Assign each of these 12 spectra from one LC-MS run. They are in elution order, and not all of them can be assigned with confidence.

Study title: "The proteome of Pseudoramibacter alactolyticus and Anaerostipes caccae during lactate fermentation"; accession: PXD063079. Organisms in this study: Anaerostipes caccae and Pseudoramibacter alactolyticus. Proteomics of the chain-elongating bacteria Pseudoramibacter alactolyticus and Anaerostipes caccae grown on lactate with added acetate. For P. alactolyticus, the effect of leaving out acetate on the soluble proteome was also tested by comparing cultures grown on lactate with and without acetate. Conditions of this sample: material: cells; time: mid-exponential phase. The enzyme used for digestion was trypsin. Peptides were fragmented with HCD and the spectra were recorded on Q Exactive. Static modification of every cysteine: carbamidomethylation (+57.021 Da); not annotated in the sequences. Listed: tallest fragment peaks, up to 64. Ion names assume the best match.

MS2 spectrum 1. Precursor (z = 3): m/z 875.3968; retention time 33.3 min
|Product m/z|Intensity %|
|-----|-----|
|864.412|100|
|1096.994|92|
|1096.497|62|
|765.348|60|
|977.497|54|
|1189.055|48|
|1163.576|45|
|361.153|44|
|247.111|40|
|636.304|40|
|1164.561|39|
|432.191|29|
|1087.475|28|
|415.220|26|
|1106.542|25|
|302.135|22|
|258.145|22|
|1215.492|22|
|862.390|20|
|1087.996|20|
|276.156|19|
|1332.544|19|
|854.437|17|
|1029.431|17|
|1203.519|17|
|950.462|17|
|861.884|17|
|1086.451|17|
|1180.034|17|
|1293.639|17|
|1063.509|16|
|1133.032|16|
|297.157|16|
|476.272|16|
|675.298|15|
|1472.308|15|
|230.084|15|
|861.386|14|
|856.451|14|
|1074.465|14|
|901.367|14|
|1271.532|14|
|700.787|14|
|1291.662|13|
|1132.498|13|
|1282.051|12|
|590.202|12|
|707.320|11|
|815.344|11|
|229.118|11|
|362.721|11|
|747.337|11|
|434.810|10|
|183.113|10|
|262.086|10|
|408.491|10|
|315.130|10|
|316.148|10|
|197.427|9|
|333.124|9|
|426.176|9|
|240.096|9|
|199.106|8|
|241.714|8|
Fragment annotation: y2 = 276.156, y4 = 476.272, y5 = 636.304, y6 = 765.348, y7 = 864.412, y8 = 977.497, y9 = 1106.542, y10 = 1163.576, y18++ = 1096.497, b2 = 247.111, b3 = 361.153, b4 = 432.191, b9 = 1074.465, b10 = 1203.519, b11 = 1332.544, y2-H2O = 258.145, y6-H2O = 747.337, y18-NH3++ = 1087.996, y20-H2O++ = 1180.034, b2-CH4SO = 183.113, b3-CH4SO = 297.157, internal VE = 229.118, internal M[Oxidation]N = 262.086, internal EQG = 315.130, internal M[Oxidation]NA = 333.124, y18++ M+1 = 1096.994
Sequences that fit:
1. VM[Oxidation]NAPERMEEEQGEIVECSIEK via the M+1 peak | 0.99
Matched intensity: 57% | Taxon: Anaerostipes caccae

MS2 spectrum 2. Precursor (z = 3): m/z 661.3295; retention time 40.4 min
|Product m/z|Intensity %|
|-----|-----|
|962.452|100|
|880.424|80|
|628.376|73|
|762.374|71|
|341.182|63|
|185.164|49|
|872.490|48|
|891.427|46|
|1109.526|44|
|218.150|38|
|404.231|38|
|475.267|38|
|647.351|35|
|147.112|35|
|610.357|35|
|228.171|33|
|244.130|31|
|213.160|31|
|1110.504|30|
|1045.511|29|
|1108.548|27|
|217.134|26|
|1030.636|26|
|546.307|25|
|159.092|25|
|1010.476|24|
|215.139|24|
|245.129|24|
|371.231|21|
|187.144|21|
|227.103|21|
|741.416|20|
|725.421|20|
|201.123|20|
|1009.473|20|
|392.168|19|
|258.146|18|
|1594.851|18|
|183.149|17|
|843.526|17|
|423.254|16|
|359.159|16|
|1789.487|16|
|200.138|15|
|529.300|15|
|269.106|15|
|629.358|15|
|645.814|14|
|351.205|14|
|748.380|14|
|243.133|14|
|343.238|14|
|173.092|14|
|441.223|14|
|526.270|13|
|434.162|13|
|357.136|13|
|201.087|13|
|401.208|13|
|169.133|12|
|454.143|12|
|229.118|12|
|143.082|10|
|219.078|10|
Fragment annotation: y1 = 147.112, y2 = 218.150, y3 = 404.231, y4 = 475.267, y5 = 546.307, y6 = 647.351, y7 = 762.374, y8 = 891.427, y9 = 962.452, b2 = 228.171, b6 = 628.376, b7 = 725.421, b8 = 872.490, y2-H2O = 200.138, y2-NH3 = 201.123, b6-H2O = 610.357, internal TAA = 244.130, internal KTL = 343.238, internal DTAA = 359.159, imm. W = 159.092
Sequences that fit:
1. VKTLADPFM[Oxidation]AEDTAAWAK via the M+1 peak | 0.99
Matched intensity: 44% | Taxon: Anaerostipes caccae

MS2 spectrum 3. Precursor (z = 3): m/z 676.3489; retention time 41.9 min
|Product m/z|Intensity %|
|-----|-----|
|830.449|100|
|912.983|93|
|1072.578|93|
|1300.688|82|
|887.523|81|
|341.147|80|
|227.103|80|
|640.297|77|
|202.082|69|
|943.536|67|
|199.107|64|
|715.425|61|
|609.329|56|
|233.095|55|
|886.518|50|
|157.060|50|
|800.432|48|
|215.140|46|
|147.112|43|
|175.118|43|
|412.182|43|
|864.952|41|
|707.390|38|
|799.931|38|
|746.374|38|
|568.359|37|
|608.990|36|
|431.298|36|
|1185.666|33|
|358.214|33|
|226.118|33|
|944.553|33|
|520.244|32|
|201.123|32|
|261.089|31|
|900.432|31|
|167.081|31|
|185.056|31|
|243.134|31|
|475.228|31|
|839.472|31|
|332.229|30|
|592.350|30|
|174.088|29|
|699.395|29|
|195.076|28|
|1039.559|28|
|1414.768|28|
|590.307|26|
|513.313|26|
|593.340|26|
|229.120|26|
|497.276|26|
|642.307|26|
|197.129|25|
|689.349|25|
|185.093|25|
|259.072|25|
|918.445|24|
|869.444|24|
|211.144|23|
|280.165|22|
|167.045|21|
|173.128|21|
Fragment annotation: y1 = 147.112, y3 = 332.229, y4 = 431.298, y5 = 568.359, y6 = 715.425, y6++ = 358.214, y7 = 830.449, y8 = 943.536, y9 = 1072.578, y10 = 1185.666, y10++ = 593.340, y11 = 1300.688, y12++ = 707.390, y14++ = 799.931, y16++ = 912.983, y16+++ = 608.990, b2 = 202.082, b2-NH3 = 185.056, a2 = 174.088, internal NPE = 341.147, internal PENA = 412.182, internal PENALD = 640.297, y16+++ M+1 = 609.329, y14++ M+1 = 800.432
Sequences that fit:
1. SNPENALDLEIDFHVGKK via the M+1 peak | 0.99
Matched intensity: 48% | Taxon: Anaerostipes caccae

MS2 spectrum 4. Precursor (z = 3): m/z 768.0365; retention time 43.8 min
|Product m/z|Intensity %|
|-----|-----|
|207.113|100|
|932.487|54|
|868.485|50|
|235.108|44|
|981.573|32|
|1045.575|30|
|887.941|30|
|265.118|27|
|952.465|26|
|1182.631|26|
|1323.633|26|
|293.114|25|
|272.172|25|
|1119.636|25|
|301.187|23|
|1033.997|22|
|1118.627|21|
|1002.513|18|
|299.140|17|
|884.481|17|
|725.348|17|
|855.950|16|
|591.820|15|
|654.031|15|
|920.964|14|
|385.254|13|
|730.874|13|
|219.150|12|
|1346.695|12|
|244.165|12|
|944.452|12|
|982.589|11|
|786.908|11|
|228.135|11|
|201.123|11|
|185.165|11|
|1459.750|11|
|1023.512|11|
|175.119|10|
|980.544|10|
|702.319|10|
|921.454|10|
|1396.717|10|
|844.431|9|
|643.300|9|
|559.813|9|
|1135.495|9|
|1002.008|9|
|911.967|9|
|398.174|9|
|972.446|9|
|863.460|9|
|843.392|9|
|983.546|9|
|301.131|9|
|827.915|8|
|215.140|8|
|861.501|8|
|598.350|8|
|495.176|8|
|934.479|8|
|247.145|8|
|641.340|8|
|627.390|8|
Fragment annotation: y1 = 175.119, y2 = 272.172, y3 = 385.254, y5 = 627.390, y8 = 932.487, y9 = 1045.575, y10 = 1182.631, y10++ = 591.820, y12 = 1459.750, y13++ = 786.908, y14++ = 844.431, y15++ = 887.941, y16++ = 952.465, y17++ = 1033.997, b2 = 235.108, b3 = 398.174, y8-CH4SO = 868.485, y9-CH4SO = 981.573, y10-CH4SO = 1118.627, y15-CH4SO++ = 855.950, a2 = 207.113, internal IN = 228.135, internal YE-CO = 265.118, internal YE = 293.114, internal YH = 301.131, internal YESD = 495.176, y10-CH4SO M+1 = 1119.636
Sequences that fit:
1. AYYESDINYHIGTM[Oxidation]IEIPR via the M+1 peak | 0.99
Matched intensity: 61% | Taxon: Anaerostipes caccae

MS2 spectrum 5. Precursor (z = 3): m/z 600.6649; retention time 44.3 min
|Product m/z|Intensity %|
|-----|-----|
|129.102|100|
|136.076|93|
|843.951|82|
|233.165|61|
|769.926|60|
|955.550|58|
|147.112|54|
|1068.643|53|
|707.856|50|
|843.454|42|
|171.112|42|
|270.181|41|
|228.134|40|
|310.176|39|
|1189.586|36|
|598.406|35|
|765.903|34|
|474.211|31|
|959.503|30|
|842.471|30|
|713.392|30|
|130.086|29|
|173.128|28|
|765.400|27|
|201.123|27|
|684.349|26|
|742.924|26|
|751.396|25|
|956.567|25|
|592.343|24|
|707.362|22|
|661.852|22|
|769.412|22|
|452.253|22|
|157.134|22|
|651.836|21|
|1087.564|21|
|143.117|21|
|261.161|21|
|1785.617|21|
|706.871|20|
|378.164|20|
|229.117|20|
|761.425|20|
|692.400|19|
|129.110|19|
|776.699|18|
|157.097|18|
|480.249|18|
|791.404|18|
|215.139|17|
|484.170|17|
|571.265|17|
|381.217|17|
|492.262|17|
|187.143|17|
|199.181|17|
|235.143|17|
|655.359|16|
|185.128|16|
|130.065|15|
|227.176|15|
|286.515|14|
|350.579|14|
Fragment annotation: y1 = 147.112, y2 = 310.176, y3 = 381.217, y4 = 452.253, y7 = 751.396, y9 = 959.503, y9++ = 480.249, y11 = 1189.586, y12++ = 651.836, y14++ = 765.400, y16++ = 843.454, b2 = 171.112, b3 = 270.181, y1-H2O = 129.102, y1-NH3 = 130.086, y13-H2O++ = 706.871, y13-NH3++ = 707.362, a2 = 143.117, imm. Y = 136.076, y14++ M+1 = 765.903, y16++ M+1 = 843.951
Sequences that fit:
1. IGVVQLTEHAALDAAYK via the M+1 peak | 0.99
Matched intensity: 43% | Taxon: Anaerostipes caccae

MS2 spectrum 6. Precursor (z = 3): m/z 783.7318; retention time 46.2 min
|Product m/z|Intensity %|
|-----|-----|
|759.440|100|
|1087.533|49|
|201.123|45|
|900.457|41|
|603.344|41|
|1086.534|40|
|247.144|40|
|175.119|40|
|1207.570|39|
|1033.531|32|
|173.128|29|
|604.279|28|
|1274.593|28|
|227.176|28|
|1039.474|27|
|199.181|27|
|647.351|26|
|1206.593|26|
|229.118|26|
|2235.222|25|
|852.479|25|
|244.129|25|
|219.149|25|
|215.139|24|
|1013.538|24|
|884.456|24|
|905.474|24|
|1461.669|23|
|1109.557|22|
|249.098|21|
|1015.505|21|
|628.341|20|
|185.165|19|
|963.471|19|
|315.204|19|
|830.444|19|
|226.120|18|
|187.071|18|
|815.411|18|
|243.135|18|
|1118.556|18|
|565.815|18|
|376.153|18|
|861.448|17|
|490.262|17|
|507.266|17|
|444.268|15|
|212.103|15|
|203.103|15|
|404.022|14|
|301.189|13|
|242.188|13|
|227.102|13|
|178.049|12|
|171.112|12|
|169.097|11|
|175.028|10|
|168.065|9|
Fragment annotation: y1 = 175.119, y4 = 490.262, y5 = 603.344, y7 = 759.440, y8++ = 444.268, y11++ = 565.815, b2 = 187.071, b8 = 884.456, b9 = 1015.505, b10 = 1086.534, b12 = 1274.593, b10 M+1 = 1087.533
Sequences that fit:
1. ADEVLREAMAMGADKGVLVTDR via the M+2 peak | 0.99
Matched intensity: 29% | Taxon: Anaerostipes caccae

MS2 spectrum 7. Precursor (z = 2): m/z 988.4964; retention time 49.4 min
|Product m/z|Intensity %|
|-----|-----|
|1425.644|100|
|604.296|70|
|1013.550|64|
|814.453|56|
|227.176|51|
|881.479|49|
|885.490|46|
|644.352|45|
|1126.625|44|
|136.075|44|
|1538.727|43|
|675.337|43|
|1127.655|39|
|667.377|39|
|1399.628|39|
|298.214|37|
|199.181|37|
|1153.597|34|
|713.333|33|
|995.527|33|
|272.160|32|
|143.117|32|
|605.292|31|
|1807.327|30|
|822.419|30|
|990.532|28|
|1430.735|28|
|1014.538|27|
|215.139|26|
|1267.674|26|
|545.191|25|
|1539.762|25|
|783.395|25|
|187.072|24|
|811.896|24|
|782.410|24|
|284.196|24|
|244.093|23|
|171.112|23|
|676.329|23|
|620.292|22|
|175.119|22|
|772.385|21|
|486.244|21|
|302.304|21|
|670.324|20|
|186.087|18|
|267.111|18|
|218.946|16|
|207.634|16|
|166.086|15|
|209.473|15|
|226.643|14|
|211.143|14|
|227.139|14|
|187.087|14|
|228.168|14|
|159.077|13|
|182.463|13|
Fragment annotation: y1 = 166.086, b7 = 667.377, b8 = 782.410, b9 = 881.479, b10 = 995.527, b12++ = 620.292, b14 = 1425.644, b14++ = 713.333, b15 = 1538.727, b16-NH3++ = 811.896, internal ITG = 272.160
Sequences that fit:
1. KPAAEGIDVNEDGEITGLF via the M+1 peak | 0.85
Matched intensity: 23% | Taxon: Anaerostipes caccae

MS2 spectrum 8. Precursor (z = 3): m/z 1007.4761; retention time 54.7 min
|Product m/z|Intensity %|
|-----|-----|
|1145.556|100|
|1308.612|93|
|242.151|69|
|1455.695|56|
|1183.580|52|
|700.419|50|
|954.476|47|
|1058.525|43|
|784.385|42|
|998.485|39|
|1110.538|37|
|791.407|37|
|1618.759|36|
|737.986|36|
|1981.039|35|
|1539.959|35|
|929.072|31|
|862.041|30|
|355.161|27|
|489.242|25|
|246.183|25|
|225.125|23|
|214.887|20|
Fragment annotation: y2 = 246.183, y6 = 700.419, y9 = 1058.525, y10 = 1145.556, y11 = 1308.612, y12 = 1455.695, y13 = 1618.759, b2 = 242.151, b2-NH3 = 225.125, b9-NH3 = 954.476
Sequences that fit:
1. LQMNNTVGIIDSDYFYSDNEGHIFVK via the M+1 peak | 0.40
2. LQMNN[Deamidated]TVGIIDSDYFYSDNEGHIFVK | 0.25
3. LQMN[Deamidated]NTVGIIDSDYFYSDNEGHIFVK | 0.20
The 1 Da shift has two readings: isotope or deamidation.
Taxon: Anaerostipes caccae

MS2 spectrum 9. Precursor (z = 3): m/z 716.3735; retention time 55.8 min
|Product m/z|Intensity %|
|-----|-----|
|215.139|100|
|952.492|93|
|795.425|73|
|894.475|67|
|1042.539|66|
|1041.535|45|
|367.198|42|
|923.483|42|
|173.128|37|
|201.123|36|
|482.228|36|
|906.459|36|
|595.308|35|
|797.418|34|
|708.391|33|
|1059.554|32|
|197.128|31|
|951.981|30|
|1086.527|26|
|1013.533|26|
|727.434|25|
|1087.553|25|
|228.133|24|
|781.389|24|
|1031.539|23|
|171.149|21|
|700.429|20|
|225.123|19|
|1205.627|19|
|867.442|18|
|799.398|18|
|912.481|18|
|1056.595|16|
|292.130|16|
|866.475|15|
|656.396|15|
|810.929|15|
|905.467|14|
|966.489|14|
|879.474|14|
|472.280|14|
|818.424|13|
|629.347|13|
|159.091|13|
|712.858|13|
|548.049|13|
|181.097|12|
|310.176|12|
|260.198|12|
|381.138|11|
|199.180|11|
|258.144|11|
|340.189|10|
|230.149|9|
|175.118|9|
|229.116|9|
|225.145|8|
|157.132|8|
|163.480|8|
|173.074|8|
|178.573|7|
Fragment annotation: y2 = 310.176, y3 = 367.198, y4 = 482.228, y5 = 595.308, y6 = 708.391, y7 = 795.425, y8 = 923.483, y16++ = 951.981, b7 = 799.398, b8 = 912.481, b9 = 1059.554, y8-H2O = 905.467, y8-NH3 = 906.459, b2-H2O = 225.123, b7-H2O = 781.389, b8-H2O = 894.475, b9-H2O = 1041.535, a2 = 215.139, internal SL-CO = 173.128, internal SL = 201.123, internal ID = 229.116, internal YQ = 292.130, b9-H2O M+1 = 1042.539
Sequences that fit:
1. EIGIDRDLFYQSLLDGYK via the M+2 peak | 0.99
Matched intensity: 55% | Taxon: Anaerostipes caccae

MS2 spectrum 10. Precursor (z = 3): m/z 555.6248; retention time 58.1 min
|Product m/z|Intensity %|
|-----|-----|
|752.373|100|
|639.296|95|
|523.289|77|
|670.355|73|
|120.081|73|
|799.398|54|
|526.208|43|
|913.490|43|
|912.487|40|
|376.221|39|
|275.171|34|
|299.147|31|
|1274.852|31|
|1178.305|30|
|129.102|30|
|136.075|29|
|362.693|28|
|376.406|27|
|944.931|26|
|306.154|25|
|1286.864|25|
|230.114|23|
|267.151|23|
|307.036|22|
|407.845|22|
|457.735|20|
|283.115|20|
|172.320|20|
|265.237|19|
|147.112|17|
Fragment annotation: y1 = 147.112, y2 = 275.171, y3 = 376.221, y4 = 523.289, y5 = 670.355, y6 = 799.398, y7 = 912.487, b4 = 526.208, b5 = 639.296, b6 = 752.373, y1-H2O = 129.102, internal TQ = 230.114, imm. F = 120.081, y7 M+1 = 913.490
Sequences that fit:
1. LDHCLLLEFFTQK via the M+1 peak | 0.99
Matched intensity: 65% | Taxon: Anaerostipes caccae

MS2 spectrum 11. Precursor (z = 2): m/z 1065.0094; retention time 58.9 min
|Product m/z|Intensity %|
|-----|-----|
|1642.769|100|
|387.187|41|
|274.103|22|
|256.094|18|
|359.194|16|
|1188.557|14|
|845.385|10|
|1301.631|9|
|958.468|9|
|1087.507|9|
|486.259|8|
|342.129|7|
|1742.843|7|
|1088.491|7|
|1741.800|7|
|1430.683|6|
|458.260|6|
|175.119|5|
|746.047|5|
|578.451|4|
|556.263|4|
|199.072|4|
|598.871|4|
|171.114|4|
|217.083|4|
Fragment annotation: y1 = 175.119, y6 = 845.385, y7 = 958.468, y8 = 1087.507, y9 = 1188.557, y10 = 1301.631, y11 = 1430.683, y13 = 1642.769, y14 = 1741.800, b2 = 217.083, b3 = 274.103, b4 = 387.187, b5 = 486.259, b2-H2O = 199.072, b3-H2O = 256.094, a4 = 359.194, a5 = 458.260, internal GL = 171.114, internal PDE = 342.129, internal PDELT = 556.263
Sequences that fit:
1. DTGLVPDELTELSQYYER via the M+1 peak | 0.99
Matched intensity: 92% | Taxon: Anaerostipes caccae

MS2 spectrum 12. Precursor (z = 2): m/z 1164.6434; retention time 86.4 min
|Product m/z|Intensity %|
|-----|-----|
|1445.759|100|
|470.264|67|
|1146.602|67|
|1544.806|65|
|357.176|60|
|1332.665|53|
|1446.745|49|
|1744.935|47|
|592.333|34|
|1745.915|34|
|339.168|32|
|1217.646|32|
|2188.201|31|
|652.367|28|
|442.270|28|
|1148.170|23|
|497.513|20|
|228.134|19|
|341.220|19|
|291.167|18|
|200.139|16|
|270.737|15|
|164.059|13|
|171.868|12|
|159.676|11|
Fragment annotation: y3 = 291.167, y6 = 592.333, y11 = 1146.602, y12 = 1217.646, y13 = 1332.665, y14 = 1445.759, y15 = 1544.806, y17 = 1744.935, b3 = 357.176, b4 = 470.264, b3-H2O = 339.168, b6-H2O = 652.367, a4 = 442.270, internal IN-CO = 200.139, internal IN = 228.134, internal INI = 341.220
Sequences that fit:
1. EINIISIVLDAPENTISTLSGK via the M+1 peak | 0.90
Matched intensity: 77%